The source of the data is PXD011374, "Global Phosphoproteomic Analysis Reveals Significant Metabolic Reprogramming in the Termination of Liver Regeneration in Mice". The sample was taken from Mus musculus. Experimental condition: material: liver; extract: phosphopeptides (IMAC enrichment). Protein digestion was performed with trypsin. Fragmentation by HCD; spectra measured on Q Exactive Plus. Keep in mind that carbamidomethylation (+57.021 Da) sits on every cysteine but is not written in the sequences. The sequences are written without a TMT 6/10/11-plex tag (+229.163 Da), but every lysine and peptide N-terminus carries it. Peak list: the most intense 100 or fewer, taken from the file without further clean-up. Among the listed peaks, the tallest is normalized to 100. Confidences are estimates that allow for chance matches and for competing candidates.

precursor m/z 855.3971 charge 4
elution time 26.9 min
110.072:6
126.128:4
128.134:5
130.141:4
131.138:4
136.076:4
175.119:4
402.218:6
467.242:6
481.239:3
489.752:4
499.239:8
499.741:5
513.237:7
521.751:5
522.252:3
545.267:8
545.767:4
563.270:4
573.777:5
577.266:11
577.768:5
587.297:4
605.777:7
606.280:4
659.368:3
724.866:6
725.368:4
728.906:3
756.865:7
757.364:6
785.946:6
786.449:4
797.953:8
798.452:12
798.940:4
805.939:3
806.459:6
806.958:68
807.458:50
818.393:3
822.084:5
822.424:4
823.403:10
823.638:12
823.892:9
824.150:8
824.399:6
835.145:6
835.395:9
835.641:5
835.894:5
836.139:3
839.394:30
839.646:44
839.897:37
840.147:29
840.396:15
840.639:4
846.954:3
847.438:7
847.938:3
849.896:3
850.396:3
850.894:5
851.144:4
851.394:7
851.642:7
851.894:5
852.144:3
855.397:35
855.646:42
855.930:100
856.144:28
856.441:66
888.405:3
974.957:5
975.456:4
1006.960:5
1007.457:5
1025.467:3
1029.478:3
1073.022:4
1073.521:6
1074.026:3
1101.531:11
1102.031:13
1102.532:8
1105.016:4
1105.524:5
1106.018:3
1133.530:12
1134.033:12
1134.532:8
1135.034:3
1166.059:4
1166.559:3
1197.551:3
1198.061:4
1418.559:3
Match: GDQGPM(+15.99)GHQGPVGQEGEPGRPGS(+79.97)PGLPGMPGR
How sure: 0.90
PTMs: oxidation on M6 and phosphorylation on S23; Chemical formula: C136[13C]4H222N44[15N]O49PS2; Precursor error: +1.4 ppm; Cleavages seen: 10 of 31; Protein: Collagen alpha-2(IV) chain (Col4a2, P08122); Position in protein: 1448-1479; Species: Mus musculus; Order taken from the database: G1-D2, Q3-G4, P5-G7, P11-V12, G13-E15, G16-E17, P18-G31
Assigned peaks:
175.119 → y1 +R
756.865 → y15^2
849.896 → y17^2 +GE
1006.960 → y20^2 +GQE
1105.016 → y22^2 +PV
1133.530 → y23^2 +G
1197.551 → y24^2 +Q
402.218 → b2 +GD
587.297 → b4 +QG
888.405 → b7 +PM(+15.99)G
1025.467 → b8 +H
513.237 → b8^2
577.266 → b9^2 +Q
605.777 → b10^2 +G
839.394 → p-CH4SO^4
850.894 → p-H2O^4
851.144 → p-NH3^4
855.397 → p^4
110.072 → immonium H
126.128 → tag reporter
128.134 → tag reporter
130.141 → tag reporter
131.138 → tag reporter
577.768 → b9^2 isotope
606.280 → b10^2 isotope
757.364 → y15^2 isotope
839.646 → p-CH4SO^4 isotope
839.897 → p-CH4SO^4 2nd isotope
840.147 → p-CH4SO^4 3rd isotope
850.396 → y17^2 isotope
851.394 → p-NH3^4 isotope
851.642 → p-NH3^4 2nd isotope
851.894 → p-NH3^4 3rd isotope
855.646 → p^4 isotope
1007.457 → y20^2 isotope
1105.524 → y22^2 isotope
1106.018 → y22^2 2nd isotope
1134.033 → y23^2 isotope
1134.532 → y23^2 2nd isotope
1135.034 → y23^2 3rd isotope
1198.061 → y24^2 isotope